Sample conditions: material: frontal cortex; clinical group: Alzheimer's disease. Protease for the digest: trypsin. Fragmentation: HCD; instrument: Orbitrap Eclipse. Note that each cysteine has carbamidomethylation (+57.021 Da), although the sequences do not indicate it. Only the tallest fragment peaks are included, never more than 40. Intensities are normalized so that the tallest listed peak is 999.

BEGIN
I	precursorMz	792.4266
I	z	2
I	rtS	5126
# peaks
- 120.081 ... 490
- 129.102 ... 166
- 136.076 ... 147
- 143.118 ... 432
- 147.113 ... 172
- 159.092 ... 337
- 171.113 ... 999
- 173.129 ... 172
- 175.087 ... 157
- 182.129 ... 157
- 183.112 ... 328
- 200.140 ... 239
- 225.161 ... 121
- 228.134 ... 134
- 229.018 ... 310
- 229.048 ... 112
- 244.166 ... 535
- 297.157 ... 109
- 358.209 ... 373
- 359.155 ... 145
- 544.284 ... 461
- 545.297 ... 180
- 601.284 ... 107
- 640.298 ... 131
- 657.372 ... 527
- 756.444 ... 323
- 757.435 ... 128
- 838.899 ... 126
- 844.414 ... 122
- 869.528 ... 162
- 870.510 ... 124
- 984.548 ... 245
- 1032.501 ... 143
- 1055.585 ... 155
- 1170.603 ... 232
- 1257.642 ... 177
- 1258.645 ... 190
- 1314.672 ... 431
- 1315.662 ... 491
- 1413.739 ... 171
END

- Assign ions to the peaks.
  147.113 [y1 +K], 244.166 [y2 +P], 358.209 [y3 +N], 544.284 [y4 +W], 657.372 [y5 +I], 756.444 [y6 +V], 869.528 [y7 +L], 984.548 [y8 +D], 1055.585 [y9 +A], 1170.603 [y10 +D], 1257.642 [y11 +S], 1314.672 [y12 +G], 1413.739 [y13 +V], 171.113 [b2 +VA], 129.102 [y1-18], 143.118 [a2], 228.134 [int AVG], 359.155 [int VGSD], 159.092 [W immonium], 1258.645 [y11 13C]

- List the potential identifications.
  VAVGSDADLVIWNPK (confidence 0.99)